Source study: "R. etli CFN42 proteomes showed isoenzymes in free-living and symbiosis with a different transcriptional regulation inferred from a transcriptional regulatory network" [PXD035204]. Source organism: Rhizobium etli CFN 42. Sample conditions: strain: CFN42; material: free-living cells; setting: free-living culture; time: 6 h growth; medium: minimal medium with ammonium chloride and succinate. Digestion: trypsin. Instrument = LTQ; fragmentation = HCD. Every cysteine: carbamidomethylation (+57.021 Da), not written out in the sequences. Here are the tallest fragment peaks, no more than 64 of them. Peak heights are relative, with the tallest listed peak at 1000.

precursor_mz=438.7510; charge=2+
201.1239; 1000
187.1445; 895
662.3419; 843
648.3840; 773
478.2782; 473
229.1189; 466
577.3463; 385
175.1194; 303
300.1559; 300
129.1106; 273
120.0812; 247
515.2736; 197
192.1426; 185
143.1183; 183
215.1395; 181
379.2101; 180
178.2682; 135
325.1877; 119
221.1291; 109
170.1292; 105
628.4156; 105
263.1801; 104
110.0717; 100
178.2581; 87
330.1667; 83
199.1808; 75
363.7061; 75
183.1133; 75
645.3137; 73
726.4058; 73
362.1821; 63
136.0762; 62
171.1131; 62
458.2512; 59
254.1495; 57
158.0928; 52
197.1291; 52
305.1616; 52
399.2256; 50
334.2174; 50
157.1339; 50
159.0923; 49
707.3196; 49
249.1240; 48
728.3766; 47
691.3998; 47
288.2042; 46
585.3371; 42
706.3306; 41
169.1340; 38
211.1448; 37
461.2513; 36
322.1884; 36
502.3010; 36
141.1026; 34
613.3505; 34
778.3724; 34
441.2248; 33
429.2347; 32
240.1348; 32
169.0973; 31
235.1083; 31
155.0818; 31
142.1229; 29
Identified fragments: 201.1239 [a2] | 648.3840 [y6] | 478.2782 [y4] | 229.1189 [b2] | 577.3463 [y5] | 175.1194 [y1] | 300.1559 [b3] | 120.0812 [imm(F)] | 143.1183 [int AV-CO] | 379.2101 [y3] | 362.1821 [y3-NH3] | 171.1131 [int AV] | 158.0928 [y1-NH3] | 305.1616 [y2-NH3] | 399.2256 [b4] | 461.2513 [y4-NH3] | 322.1884 [y2]
Possible sequences:
  DLAVVGFR (prob. 0.99)
PTMs: none; Share of listed intensity explained: 48%; Bonds covered: 6 of 7; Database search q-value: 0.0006; Organism: Rhizobium etli; Precursor neutral mass: 875.487 Da; Residues the ladder does not order: D1-L2